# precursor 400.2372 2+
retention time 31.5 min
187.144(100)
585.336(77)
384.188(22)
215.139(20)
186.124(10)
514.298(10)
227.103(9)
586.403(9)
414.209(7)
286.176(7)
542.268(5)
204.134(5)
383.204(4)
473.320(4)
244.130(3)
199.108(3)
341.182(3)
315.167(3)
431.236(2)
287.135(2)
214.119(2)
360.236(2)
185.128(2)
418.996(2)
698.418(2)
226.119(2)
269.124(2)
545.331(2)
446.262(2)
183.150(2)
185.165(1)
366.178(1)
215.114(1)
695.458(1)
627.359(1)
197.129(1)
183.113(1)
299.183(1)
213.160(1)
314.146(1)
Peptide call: TIAIPER 90%
Chemical formula: C35H62N10O11
Theoretical neutral mass: 798.4600 Da
Explained intensity: 77%
Bond coverage: 3 of 6
Protein's organism: Chlorobaculum tepidum
Stretches of unproven order: I4-R7
Interpreted peaks:
187.144(100) a(2)
585.336(77) y(5)
384.188(22) y(3)-NH3
215.139(20) b(2)
186.124(10) ?
514.298(10) y(4)
227.103(9) PE internal
586.403(9) ?
414.209(7) ?
286.176(7) b(3)
542.268(5) ?
204.134(5) ?
383.204(4) y(3)-H2O
473.320(4) ?
244.130(3) ?
199.108(3) PE-CO internal
341.182(3) ?
315.167(3) ?
431.236(2) ?
287.135(2) y(2)-NH3
214.119(2) ?
360.236(2) ?
185.128(2) IA internal
418.996(2) ?
698.418(2) y(6)
226.119(2) ?
269.124(2) ?
545.331(2) ?
446.262(2) ?
183.150(2) ?
185.165(1) ?
366.178(1) ?
215.114(1) ?
695.458(1) ?
627.359(1) ?
197.129(1) b(2)-H2O
183.113(1) ?
299.183(1) ?
213.160(1) ?
314.146(1) ?

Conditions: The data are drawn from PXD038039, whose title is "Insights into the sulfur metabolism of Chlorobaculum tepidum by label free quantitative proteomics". Species sampled: Chlorobaculum tepidum TLS. Conditions of this sample: material: extracellular sulfur globules; time: 40 hours post incubation. Proteolysis was carried out with trypsin. Fragmentation | HCD.